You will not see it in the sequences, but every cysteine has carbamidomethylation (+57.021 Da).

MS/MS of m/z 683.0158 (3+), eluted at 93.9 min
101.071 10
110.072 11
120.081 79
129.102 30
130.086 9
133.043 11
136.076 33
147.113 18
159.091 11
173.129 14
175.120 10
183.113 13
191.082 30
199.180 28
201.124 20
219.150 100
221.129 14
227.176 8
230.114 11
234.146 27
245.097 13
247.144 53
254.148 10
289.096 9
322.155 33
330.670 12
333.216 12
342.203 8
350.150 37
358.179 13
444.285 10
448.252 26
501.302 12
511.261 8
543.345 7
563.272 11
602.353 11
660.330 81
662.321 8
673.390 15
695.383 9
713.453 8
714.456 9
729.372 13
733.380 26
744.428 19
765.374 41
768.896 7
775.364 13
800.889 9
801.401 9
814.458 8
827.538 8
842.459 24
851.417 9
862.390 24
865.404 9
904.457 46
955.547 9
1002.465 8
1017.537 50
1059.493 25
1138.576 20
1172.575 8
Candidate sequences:
1. FVVTAPM[Oxidation]LLGHECSGVVSK (confidence 99%)
PTMs: oxidation on M7; Chemical formula: C90H147N23O27S2; Calculated monoisotopic mass: 2046.0278 Da; Mass error: -1.1 ppm; Protein match: Sorbitol dehydrogenase (DPMN_051094, A0A9D4HMZ2); Protein positions: 23-41
Explained peaks: a(2) at 219.150, Imm-F at 120.081, b(2) at 247.144, y(14)++ at 765.374, y(1)-H2O at 129.102, y(2) at 234.146, y(14)-CH4SO++ at 733.380, y(10) at 1059.493, y(1) at 147.113, internal PM[Oxidation]L at 358.179, y(3) at 333.216, Imm-C(cam) at 133.043, Imm-H at 110.072, y(1)-NH3 at 130.086, y(15)++ at 800.889, y(16)++ at 851.417, y(8) at 865.404, y(11) at 1172.575, y(9) at 1002.465, y(15)-CH4SO++ at 768.896
Likely interfering peptide: YWLCAATGPSIK (2+, m/z 683.84): b(2) at 350.150, y(4) at 444.285, y(5) at 501.302, y(6) at 602.353, y(7) at 673.390, y(8) at 744.428, y(9) at 904.457, y(10) at 1017.537

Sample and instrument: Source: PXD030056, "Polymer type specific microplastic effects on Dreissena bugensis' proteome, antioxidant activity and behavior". The sample was sourced from Dreissena rostriformis bugensis. Experimental condition: material: digestive gland. The protease here was trypsin. Tandem mass spectra were obtained on Q Exactive HF-X.